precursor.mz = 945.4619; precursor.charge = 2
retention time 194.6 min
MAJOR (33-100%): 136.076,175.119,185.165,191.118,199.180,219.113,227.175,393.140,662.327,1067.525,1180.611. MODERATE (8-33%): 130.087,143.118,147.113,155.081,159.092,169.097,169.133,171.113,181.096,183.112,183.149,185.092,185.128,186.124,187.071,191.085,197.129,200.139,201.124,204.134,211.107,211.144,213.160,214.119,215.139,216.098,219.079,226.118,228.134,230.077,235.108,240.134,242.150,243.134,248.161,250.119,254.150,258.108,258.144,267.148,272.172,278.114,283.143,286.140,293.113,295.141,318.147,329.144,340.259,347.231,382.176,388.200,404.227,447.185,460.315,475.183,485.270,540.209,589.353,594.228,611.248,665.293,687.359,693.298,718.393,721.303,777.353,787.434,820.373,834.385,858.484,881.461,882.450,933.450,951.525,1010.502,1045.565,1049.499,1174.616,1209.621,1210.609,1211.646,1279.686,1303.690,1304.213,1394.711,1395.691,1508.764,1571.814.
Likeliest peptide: AFYNDVLGEYEELVTK
Posterior probability: 99%
Modifications: none | Chemical formula: C87H128N18O29 | Monoisotopic mass: 1888.9095 Da | Error: -0.1 ppm | Explained intensity: 39% | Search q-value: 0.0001 | Taxon: Taeniopygia guttata | Observed mass: 1888.909 Da | Order not fixed by the main ion series: A1-F2
Peak labels:
y1-NH3	130.087
Y immonium	136.076
y1	147.113
a2	191.118
b2	219.113
y2	248.161
int. NDV	329.144
y3	347.231
b3	382.176
int. YND	393.140
y4	460.315
int. FYND	540.209
y5	589.353
b5-NH3	594.228
b5	611.248
b6-NH3	693.298
y6	718.393
y7	881.461
y8	1010.502
y9-H2O	1049.499
y9	1067.525
y10	1180.611
y11	1279.686
y12	1394.711
y13	1508.764

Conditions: The sample originates from Taeniopygia guttata. Digestion of the proteins employed trypsin. Mass spectrometer Q Exactive, fragmentation HCD.